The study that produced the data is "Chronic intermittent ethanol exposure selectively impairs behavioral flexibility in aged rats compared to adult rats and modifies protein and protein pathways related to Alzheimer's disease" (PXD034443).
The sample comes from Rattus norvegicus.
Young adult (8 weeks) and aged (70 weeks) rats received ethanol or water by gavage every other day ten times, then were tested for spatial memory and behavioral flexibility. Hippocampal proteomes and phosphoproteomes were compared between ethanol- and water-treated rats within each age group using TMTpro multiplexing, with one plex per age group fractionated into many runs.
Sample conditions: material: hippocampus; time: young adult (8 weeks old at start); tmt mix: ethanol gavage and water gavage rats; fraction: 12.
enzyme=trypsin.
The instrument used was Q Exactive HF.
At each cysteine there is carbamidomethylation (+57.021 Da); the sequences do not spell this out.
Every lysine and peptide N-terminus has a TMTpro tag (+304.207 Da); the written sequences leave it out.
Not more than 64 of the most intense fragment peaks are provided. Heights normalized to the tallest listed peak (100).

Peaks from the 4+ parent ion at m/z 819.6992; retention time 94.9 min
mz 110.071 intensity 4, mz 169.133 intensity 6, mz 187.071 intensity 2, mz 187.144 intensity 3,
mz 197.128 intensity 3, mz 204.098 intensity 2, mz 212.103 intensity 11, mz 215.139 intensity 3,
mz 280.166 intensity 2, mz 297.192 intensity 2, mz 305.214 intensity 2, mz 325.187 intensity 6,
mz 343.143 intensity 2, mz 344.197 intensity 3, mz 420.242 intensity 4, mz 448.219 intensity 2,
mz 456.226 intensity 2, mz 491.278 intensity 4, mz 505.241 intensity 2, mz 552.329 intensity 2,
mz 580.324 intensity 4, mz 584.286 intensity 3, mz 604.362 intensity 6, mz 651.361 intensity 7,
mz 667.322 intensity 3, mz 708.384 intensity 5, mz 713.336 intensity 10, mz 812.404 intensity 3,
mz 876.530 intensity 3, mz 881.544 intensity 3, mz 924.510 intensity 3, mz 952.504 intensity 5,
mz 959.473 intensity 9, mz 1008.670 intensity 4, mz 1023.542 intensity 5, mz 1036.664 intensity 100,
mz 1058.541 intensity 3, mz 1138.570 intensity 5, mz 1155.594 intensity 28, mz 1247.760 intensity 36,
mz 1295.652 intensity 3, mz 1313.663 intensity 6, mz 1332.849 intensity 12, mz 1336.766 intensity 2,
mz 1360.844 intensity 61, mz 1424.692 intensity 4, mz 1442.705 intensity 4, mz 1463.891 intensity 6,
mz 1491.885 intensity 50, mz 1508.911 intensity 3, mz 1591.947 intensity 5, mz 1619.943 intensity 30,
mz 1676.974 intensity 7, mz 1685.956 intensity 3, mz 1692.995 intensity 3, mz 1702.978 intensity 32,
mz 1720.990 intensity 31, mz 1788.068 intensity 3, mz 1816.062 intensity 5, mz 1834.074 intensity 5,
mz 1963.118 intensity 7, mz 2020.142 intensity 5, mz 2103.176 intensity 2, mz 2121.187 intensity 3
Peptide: DAIKPNLMQTLEGTPVFVHAGPFAN
Assignment confidence: 99%
PTMs: only the fixed ones
Calculated mass: 3274.7669 Da
Precursor error: +0.2 ppm
Bonds covered: 20 of 24
Measured neutral mass: 3274.768 Da
Residues the ladder does not order: P5-N6, H19-A20, P22-F23, A24-N25
Fragment annotation: 204.098 y2, 448.219 y4, 505.241 y5, 713.336 y7, 812.404 y8, 959.473 y9, 1058.541 y10, 1155.594 y11, 1313.663 y13, 1442.705 y14, 420.242 b1, 491.278 b2, 604.362 b3, 1036.664 b4, 1247.760 b6, 1360.844 b7, 1491.885 b8, 1619.943 b9, 1720.990 b10, 1834.074 b11, 1963.118 b12, 2020.142 b13, 2121.187 b14, 924.510 b20^3, 187.071 y2-NH3, 1138.570 y11-NH3, 1295.652 y13-H2O, 1424.692 y14-H2O, 1702.978 b10-H2O, 1816.062 b11-H2O, 2103.176 b14-H2O, 1008.670 a4, 1332.849 a7, 1463.891 a8, 1591.947 a9, 1692.995 a10, 169.133 internal PV-CO, 187.144 internal TL-CO, 197.128 internal PV, 212.103 internal PN, 215.139 internal TL, 325.187 internal PNL, 344.197 internal PVF, 456.226 internal PNLM, 580.324 internal PVFVH, 584.286 internal PNLMQ, 651.361 internal PVFVHA, 110.071 imm H, 305.214 intact tag